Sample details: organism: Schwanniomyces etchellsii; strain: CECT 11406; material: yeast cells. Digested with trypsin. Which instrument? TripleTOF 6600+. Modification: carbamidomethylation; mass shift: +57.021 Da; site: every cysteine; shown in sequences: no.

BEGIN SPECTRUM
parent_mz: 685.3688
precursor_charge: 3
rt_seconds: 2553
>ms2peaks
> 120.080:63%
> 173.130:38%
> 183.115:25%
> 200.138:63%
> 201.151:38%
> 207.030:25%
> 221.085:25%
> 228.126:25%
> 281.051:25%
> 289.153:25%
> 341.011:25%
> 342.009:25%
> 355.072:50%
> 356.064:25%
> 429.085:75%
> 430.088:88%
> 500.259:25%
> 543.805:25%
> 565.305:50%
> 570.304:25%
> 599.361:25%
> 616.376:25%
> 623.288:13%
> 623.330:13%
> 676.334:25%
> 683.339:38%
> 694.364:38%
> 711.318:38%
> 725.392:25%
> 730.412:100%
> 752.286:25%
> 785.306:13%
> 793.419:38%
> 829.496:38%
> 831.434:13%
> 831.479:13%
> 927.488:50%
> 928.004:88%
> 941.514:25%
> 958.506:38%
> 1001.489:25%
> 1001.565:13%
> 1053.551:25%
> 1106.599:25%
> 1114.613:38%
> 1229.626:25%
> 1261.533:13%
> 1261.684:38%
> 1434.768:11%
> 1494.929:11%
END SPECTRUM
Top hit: SIDIDRITSLFVEYINR
Confidence: 0.90
Could also be: none
Elemental formula: C92H148N24O29
Calculated mass: 2053.0844 Da
Share of listed intensity explained: 26%
Bond coverage: 5 of 16
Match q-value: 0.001
Stretches of unproven order: S1-I2, D3-L10, Y14-R17
Identified fragments:
- y4+, 565.31
- y5+ +E, 694.36
- y6+ +V, 793.42
- y15++, 927.49
- b10+, 1114.61
- b11+ +F, 1261.68
- y5-H2O+, 676.33
- b2-H2O+, 183.12
- b6-NH3+, 683.34
- a2+, 173.13
- Imm-F, 120.08